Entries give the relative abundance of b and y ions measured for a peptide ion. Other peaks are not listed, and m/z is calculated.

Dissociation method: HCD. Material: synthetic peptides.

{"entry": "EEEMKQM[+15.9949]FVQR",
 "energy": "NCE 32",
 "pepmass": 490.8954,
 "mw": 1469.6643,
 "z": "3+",
 "msms": [[175.119, 37, "y1"], [201.627, 5, "y3++"], [259.092, 8, "b2"], [303.178, 66, "y2"], [402.246, 86, "y3"], [476.755, 73, "y7++"], [542.276, 39, "y8++"], [549.314, 100, "y4"], [606.797, 15, "y9++"], [647.271, 3, "b5"], [671.318, 4, "y10++"], [696.350, 27, "y5"], [824.408, 39, "y6"], [952.503, 6, "y7"]]}

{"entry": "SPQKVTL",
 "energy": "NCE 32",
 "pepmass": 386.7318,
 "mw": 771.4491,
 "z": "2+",
 "msms": [[132.102, 41, "y1"], [185.092, 19, "b2"], [233.150, 31, "y2"], [313.151, 5, "b3"], [332.218, 2, "y3"], [343.216, 100, "y6++"], [441.246, 15, "b4"], [460.313, 22, "y4"], [540.314, 14, "b5"], [588.372, 24, "y5"], [641.362, 8, "b6"], [685.424, 6, "y6"]]}

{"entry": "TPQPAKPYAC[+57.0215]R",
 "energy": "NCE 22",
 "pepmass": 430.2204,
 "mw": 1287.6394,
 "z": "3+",
 "msms": [[199.108, 9, "b2"], [327.166, 3, "b3"], [333.655, 25, "y5++"], [335.150, 2, "y2"], [360.706, 2, "b7++"], [397.703, 6, "y6++"], [406.187, 6, "y3"], [424.219, 14, "b4"], [433.221, 4, "y7++"], [442.237, 1, "b8++"], [481.747, 100, "y8++"], [495.256, 4, "b5"], [545.777, 17, "y9++"], [569.250, 4, "y4"], [594.303, 15, "y10++"], [623.351, 4, "b6"], [666.303, 20, "y5"], [794.398, 1, "y6"], [962.488, 2, "y8"]]}

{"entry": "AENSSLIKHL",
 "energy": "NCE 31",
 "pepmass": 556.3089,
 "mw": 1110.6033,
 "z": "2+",
 "msms": [[132.102, 5, "y1"], [201.087, 100, "b2"], [269.161, 98, "y2"], [315.130, 23, "b3"], [355.732, 4, "y6++"], [397.256, 46, "y3"], [399.248, 12, "y7++"], [402.162, 6, "b4"], [456.269, 66, "y8++"], [490.762, 7, "b9++"], [510.340, 26, "y4"], [520.790, 23, "y9++"], [602.278, 5, "b6"], [623.424, 23, "y5"], [710.456, 46, "y6"], [715.362, 5, "b7"], [797.488, 43, "y7"], [911.531, 75, "y8"]]}

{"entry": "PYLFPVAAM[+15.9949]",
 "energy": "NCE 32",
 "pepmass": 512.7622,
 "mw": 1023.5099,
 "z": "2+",
 "msms": [[166.053, 100, "y1"], [237.090, 51, "y2"], [261.123, 45, "b2"], [308.127, 15, "y3"], [374.207, 46, "b3"], [504.249, 12, "y5"], [521.276, 25, "b4"], [618.329, 10, "b5"], [717.397, 9, "b6"], [788.434, 5, "b7"]]}

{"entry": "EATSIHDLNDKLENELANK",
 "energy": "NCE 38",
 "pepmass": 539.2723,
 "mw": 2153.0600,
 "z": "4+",
 "msms": [[147.113, 55, "y1"], [201.087, 9, "b2"], [261.156, 95, "y2"], [332.193, 100, "y3"], [445.277, 61, "y4"], [529.796, 4, "y9++"], [551.613, 34, "y14+++"], [574.320, 19, "y5"], [589.307, 3, "y15+++"], [618.318, 3, "y16+++"], [639.310, 2, "b6"], [644.331, 10, "y11++"], [652.001, 7, "y17+++"], [669.338, 3, "b12++"], [688.362, 36, "y6"], [700.873, 3, "y12++"], [758.386, 20, "y13++"], [817.405, 52, "y7"], [826.916, 17, "y14++"], [930.489, 35, "y8"], [1058.584, 3, "y9"], [1096.491, 3, "b10"]]}

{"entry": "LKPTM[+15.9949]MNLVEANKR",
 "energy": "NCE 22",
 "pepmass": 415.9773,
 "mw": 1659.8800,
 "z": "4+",
 "msms": [[175.119, 4, "y1"], [242.186, 16, "b2"], [244.651, 7, "y4++"], [294.165, 13, "b5++"], [309.172, 6, "y5++"], [358.706, 24, "y6++"], [358.862, 3, "y9+++"], [407.874, 3, "y10+++"], [415.248, 37, "y7++"], [417.257, 4, "y3"], [440.287, 2, "b4"], [441.557, 2, "y11+++"], [472.270, 45, "y8++"], [473.908, 100, "y12+++"], [488.294, 12, "y4"], [496.263, 1, "b13+++"], [516.606, 65, "y13+++"], [522.783, 1, "b9++"], [537.790, 55, "y9++"], [587.322, 11, "b5"], [611.308, 6, "y10++"], [617.337, 39, "y5"], [661.831, 5, "y11++"], [710.358, 2, "y12++"], [716.405, 11, "y6"], [718.363, 3, "b6"], [829.489, 2, "y7"], [832.406, 5, "b7"]]}

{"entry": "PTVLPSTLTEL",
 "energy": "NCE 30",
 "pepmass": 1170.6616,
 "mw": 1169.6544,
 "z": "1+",
 "msms": [[199.108, 15, "b2"], [298.176, 72, "b3"], [362.192, 6, "y3"], [411.260, 44, "b4"], [508.313, 15, "b5"], [595.345, 10, "b6"], [696.393, 15, "b7"], [760.409, 100, "y7"], [809.477, 12, "b8"], [873.493, 16, "y8"], [910.524, 7, "b9"], [1039.567, 7, "b10"]]}